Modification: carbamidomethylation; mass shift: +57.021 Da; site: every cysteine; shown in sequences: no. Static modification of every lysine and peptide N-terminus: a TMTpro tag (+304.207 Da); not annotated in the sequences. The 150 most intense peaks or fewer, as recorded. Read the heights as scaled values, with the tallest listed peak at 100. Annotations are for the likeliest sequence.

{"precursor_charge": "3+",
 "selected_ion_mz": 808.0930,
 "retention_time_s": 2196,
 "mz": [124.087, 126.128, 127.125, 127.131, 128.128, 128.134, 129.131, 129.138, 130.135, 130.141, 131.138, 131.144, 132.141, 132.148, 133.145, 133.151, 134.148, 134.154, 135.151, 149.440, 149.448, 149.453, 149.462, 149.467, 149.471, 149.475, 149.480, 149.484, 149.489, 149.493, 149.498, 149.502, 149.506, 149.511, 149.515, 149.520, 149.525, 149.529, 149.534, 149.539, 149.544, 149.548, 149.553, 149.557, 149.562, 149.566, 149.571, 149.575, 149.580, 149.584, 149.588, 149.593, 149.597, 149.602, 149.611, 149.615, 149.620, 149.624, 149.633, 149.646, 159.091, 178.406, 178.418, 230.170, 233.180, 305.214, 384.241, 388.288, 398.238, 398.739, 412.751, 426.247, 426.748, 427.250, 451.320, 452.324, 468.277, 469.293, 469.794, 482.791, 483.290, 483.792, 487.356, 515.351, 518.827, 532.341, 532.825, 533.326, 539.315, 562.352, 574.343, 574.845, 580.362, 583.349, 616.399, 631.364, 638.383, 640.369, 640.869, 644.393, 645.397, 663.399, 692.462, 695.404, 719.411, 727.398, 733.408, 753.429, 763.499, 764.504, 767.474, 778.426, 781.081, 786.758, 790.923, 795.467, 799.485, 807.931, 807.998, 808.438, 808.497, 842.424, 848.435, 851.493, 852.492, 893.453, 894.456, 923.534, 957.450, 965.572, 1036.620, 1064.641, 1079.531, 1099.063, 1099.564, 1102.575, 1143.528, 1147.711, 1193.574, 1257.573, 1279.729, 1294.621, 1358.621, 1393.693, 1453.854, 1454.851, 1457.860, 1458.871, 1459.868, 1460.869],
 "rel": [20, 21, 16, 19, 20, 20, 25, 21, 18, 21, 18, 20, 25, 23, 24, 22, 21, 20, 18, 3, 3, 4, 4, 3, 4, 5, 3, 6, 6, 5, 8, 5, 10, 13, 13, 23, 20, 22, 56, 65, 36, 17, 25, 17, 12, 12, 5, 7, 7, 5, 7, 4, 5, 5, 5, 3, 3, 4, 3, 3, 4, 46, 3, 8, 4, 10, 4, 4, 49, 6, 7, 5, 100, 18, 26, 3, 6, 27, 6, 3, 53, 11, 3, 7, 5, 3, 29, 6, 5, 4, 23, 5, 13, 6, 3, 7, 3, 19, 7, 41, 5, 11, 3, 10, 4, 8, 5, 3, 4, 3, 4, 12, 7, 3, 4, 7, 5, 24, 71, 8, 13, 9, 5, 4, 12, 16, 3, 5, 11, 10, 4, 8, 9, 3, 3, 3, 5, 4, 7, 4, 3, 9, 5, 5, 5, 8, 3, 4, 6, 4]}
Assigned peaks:
451.320 y1
580.362 y2
727.398 y3
842.424 y4
957.450 y5
1143.528 y6
1257.573 y7
1358.621 y8
515.351 b2
644.393 b3
1064.641 b7
532.825 b7^2
583.349 b8^2
1279.729 b9
640.369 b9^2
733.408 b10^2
790.923 b11^2
848.435 b12^2
562.352 y2-H2O
663.399 y3-CH4SO
778.426 y4-CH4SO
893.453 y5-CH4SO
1079.531 y6-CH4SO
1193.574 y7-CH4SO
1294.621 y8-CH4SO
574.343 b8-H2O^2
631.364 b9-H2O^2
487.356 a2
616.399 a3
786.758 p-CH4SO^3
159.091 immonium W
305.214 tag ion
126.128 reporter ion
127.125 reporter ion
127.131 reporter ion
128.128 reporter ion
128.134 reporter ion
129.131 reporter ion
129.138 reporter ion
130.135 reporter ion
130.141 reporter ion
131.138 reporter ion
131.144 reporter ion
132.141 reporter ion
132.148 reporter ion
133.145 reporter ion
133.151 reporter ion
134.148 reporter ion
134.154 reporter ion
135.151 reporter ion
452.324 y1 isotope
533.326 b7^2 isotope
574.845 b8-H2O^2 isotope
640.869 b9^2 isotope
645.397 b3 isotope
894.456 y5-CH4SO isotope
Call: PIEHGIITNWDDM(+15.99)EK
Confidence: secure, 99%
PTMs: oxidation on M13
Molecular formula: C95[13C]14H170N22[15N]4O33S
Error: +3.1 ppm
Matched intensity: 40%
Bonds covered: 10 of 14
Stretches of unproven order: P1-I2, H4-I7

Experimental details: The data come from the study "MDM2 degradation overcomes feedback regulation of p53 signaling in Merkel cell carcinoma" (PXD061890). The specimen is from Homo sapiens. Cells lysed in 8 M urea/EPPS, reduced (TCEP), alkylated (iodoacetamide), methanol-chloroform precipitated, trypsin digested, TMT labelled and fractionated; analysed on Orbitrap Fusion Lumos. Enzyme used for proteolysis: trypsin. MS instrument: Orbitrap Fusion Lumos | fragmentation: HCD.